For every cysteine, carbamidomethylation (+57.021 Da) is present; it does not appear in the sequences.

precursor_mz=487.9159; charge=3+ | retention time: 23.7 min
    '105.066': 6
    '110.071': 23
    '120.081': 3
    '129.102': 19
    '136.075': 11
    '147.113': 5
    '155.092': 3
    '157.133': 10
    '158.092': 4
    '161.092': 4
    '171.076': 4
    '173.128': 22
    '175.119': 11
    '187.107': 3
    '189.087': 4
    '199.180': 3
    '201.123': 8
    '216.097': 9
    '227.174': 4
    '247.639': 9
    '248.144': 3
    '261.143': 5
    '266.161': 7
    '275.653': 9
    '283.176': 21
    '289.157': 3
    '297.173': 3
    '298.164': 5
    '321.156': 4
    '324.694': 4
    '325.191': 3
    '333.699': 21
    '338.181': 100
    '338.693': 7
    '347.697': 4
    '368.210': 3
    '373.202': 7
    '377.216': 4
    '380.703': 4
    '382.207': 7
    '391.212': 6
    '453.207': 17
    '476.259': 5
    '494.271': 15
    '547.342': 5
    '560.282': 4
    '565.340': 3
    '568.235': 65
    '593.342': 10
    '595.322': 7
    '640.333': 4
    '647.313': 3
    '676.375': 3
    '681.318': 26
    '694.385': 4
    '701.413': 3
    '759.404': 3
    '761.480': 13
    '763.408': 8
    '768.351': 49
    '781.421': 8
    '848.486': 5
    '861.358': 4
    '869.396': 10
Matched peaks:
175.119 → y1+ +R
338.181 → y2+ +Y
453.207 → y3+ +D
568.235 → y4+ +D
681.318 → y5+ +I
768.351 → y6+ +S
869.396 → y7+ +T
266.161 → b2+ +HK
494.271 → b4+ +LD
247.639 → b4++
593.342 → b5+ +V
297.173 → b5++
694.385 → b6+ +T
347.697 → b6++
781.421 → b7+ +S
391.212 → b7++
158.092 → y1-NH3+
321.156 → y2-NH3+
476.259 → b4-H2O+
676.375 → b6-H2O+
338.693 → b6-H2O++
763.408 → b7-H2O+
382.207 → b7-H2O++
161.092 → internal TS-CO
171.076 → internal TS-H2O
173.128 → internal VT-CO
189.087 → internal TS
201.123 → internal VT
110.071 → imm(H)
136.075 → imm(Y)
Shortlist:
* HKLDVTSIDDYR [very strong]
Chemical formula: C63H100N18O22
Mass error: -0.1 ppm
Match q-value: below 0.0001
Protein's organism: Nezara viridula
Order taken from the database: H1-K2, L3-D4

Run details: This one is from Nezara viridula. Sample conditions: material: salivary glands; sex and stage: mature female; extract: soluble protein extract, trypsin digest. Proteolytic enzyme: trypsin. Acquired on Q Exactive Plus.